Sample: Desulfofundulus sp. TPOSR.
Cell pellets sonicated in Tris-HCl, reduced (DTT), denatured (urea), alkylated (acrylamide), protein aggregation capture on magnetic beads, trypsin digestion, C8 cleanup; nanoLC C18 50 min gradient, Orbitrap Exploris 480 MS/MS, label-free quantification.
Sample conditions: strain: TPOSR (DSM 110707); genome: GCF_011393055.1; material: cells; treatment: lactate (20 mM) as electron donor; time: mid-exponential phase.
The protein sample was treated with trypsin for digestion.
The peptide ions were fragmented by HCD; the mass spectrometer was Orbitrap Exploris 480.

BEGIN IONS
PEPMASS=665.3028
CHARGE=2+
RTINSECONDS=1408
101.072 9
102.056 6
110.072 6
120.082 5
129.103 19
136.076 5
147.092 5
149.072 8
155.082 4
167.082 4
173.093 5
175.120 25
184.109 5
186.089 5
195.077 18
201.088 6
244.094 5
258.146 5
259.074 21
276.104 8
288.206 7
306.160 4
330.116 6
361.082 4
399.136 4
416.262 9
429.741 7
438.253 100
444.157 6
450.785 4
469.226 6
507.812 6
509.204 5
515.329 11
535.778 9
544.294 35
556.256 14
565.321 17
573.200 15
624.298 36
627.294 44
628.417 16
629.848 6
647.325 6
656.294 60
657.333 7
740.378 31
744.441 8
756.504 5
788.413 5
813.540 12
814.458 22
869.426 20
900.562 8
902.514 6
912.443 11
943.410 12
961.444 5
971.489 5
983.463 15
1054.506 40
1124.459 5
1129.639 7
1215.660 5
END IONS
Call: QM(ox)ANEIASYMR
Confidence in the match: high
Modified residues: oxidation on M2 | Formula: C54H88N16O19S2 | Calculated mass: 1328.5853 Da | Cleavages seen: 9 of 10 | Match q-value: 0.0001
Fragment ions:
656.294,p-H2O^2
627.294,y5
1054.506,y9
740.378,y6
175.120,y1
259.074,b2-NH3
869.426,y7
983.463,y8
573.200,b5-NH3
556.256,y4
101.072,a1
276.104,b2
102.056,imm. E
469.226,y3
330.116,b3-NH3
444.157,b4-NH3
136.076,imm. Y
306.160,y2